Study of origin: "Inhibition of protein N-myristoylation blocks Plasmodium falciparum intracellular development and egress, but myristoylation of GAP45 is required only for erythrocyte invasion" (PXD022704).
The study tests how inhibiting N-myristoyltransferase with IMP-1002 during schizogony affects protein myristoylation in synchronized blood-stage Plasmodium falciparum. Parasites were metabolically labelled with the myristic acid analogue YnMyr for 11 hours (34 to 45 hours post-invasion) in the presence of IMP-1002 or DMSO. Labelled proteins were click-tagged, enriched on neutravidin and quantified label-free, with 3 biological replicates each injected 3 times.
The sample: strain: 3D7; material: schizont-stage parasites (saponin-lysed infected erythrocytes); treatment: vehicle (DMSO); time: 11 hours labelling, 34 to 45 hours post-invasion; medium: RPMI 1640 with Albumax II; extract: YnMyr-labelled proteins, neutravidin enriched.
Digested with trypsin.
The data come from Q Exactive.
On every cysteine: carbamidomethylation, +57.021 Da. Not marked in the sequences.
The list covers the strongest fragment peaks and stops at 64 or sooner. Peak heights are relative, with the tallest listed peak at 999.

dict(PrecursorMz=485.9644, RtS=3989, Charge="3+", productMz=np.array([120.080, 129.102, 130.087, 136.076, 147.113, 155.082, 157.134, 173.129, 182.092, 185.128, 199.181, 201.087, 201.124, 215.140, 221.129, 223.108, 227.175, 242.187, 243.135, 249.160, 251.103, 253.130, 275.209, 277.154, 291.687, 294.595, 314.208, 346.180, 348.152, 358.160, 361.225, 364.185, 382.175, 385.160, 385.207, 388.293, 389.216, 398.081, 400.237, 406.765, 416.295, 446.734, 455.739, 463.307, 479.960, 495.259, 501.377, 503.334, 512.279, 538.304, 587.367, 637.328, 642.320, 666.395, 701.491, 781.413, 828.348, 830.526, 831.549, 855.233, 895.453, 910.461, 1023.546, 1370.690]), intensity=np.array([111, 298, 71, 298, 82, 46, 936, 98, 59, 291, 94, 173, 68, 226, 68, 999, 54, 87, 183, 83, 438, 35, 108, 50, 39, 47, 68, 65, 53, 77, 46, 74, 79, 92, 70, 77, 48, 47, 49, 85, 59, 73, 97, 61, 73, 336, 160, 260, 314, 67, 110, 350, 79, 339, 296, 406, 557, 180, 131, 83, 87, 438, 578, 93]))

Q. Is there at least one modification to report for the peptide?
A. No modification to report.

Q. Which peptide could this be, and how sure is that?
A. {"QAAELLESIILKK": 0.99}

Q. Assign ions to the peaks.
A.
  129.102 y1-H2O
  130.087 y1-NH3
  147.113 y1
  182.092 b2-H2O
  253.130 b3-H2O
  275.209 y2
  382.175 b4-H2O
  388.293 y3
  406.765 y7-H2O++
  463.307 y8-H2O++
  479.960 prec-H2O+++
  495.259 b5-H2O
  501.377 y4
  701.491 y6
  830.526 y7
Likely co-fragmented peptide: ALSYLEDYSLRK, charge 3, m/z 486.59; its peaks: b2 185.128, y4 503.334, y5 666.395, y7 910.461, y8 1023.546